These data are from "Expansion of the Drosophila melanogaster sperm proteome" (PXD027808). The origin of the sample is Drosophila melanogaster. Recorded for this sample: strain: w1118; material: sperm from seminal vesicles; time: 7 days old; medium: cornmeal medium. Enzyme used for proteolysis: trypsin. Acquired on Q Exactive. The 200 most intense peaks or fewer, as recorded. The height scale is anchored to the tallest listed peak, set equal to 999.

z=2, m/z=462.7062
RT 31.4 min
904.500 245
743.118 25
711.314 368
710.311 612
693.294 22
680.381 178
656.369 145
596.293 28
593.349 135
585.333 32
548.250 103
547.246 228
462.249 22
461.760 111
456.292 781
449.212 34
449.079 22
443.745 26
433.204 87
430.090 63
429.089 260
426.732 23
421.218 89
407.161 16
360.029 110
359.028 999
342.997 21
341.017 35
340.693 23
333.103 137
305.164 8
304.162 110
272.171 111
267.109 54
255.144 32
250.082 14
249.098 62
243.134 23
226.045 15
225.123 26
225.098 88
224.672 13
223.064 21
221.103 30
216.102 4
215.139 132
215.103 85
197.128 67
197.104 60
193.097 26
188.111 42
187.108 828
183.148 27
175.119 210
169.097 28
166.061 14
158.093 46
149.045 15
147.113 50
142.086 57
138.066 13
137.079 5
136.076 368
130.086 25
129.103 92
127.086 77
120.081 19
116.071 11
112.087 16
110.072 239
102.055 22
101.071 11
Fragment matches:
175.119  y1 +R
304.162  y2 +E
433.204  y3 +E
547.246  y4 +N
710.311  y5 +Y
215.103  b2 +DV
158.093  y1-NH3
187.108  a2
102.055  imm(E)
112.087  imm(R-NH3)
136.076  imm(Y)
137.079  imm(Y) M+1
188.111  a2 M+1
305.164  y2 M+1
548.250  y4 M+1
711.314  y5 M+1
Possible peptides:
1. DVYNEER [98%]
Formula: C38H57N11O16
Explained intensity: 38%
Protein: Male fertility factor kl3 (kl-3, A8Y5B7)
Species: Drosophila melanogaster
Precursor neutral mass: 923.398 Da